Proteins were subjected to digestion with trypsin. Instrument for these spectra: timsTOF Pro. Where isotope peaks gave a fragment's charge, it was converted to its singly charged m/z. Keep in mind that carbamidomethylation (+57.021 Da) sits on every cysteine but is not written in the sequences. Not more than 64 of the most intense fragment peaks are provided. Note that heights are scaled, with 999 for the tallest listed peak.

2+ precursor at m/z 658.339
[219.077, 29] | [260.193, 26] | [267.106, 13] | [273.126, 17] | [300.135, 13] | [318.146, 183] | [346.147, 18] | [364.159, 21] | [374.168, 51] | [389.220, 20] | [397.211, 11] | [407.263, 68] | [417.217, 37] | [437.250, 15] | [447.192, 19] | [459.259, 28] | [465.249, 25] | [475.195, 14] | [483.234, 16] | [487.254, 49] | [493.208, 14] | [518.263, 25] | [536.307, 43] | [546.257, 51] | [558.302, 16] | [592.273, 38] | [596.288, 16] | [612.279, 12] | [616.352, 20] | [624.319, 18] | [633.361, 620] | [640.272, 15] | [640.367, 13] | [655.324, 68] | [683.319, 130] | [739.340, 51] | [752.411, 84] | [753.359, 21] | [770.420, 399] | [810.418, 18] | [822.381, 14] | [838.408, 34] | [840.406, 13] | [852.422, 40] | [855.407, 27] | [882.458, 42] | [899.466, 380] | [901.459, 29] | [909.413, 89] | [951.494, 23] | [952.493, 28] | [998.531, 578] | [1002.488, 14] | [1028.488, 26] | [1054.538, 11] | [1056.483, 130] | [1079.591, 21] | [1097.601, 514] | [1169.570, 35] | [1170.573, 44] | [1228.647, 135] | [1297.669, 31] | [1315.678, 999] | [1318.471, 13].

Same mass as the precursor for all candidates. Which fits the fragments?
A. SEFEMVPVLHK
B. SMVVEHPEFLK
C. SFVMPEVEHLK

Answer: B
Matched ions (b and y): 2 for A, 17 for B and 4 for C.

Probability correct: 99%
Peak labels: 1315.678 p; 633.361 y5; 998.531 y8; 1097.601 y9; 770.420 y6; 899.466 y7; 318.146 b3; 1228.647 y10; 683.319 b6; 1056.483 b9; 909.413 b8; 752.411 y6-H2O; 655.324 a6; 407.263 y3; 374.168 int. PEF; 546.257 b5; 487.254 int. PEFL; 1170.573 b10 M+1; 536.307 y4; 417.217 b4; 1169.570 b10; 219.077 b2; 260.193 y2; 1028.488 a9; 465.249 int. VVEH; 518.263 a5; 364.159 int. EHP; 1079.591 y9-H2O; 389.220 a4; 300.135 b3-H2O